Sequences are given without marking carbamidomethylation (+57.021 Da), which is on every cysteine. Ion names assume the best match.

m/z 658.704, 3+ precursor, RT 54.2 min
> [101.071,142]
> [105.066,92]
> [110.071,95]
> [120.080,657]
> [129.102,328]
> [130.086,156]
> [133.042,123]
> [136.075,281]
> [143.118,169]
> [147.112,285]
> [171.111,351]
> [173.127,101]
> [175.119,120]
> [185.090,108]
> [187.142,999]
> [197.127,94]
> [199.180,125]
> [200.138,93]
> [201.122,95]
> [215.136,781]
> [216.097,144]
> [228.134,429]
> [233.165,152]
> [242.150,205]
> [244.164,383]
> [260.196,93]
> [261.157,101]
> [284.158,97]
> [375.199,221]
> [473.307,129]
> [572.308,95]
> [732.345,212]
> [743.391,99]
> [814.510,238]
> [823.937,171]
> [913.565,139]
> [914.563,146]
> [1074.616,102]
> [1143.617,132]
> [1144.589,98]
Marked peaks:
ion	m/z
imm. F	120.080
y(1)-H2O	129.102
y(1)-NH3	130.086
imm. Y	136.075
y(1)	147.112
internal-PS	185.090
a(2)	187.142
b(2)-H2O	197.127
internal-LN-CO	200.138
b(2)	215.136
internal-LN	228.134
y(2)	244.164
internal-PSV	284.158
y(6)	732.345
y(14) 2+	823.937
ID: TLLPSVYLNKLPDEFPK
P(correct): 0.90
Mods: none; Molecular formula: C94H148N20O26; Bond coverage: 5 of 16; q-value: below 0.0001; Order not fixed by the main ion series: T1-L2, P4-L11, P12-F15

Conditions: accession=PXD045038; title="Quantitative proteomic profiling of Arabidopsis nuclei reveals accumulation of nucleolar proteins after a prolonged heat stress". Organism: Arabidopsis thaliana. The digest was prepared with trypsin. The instrument used was Q Exactive Plus.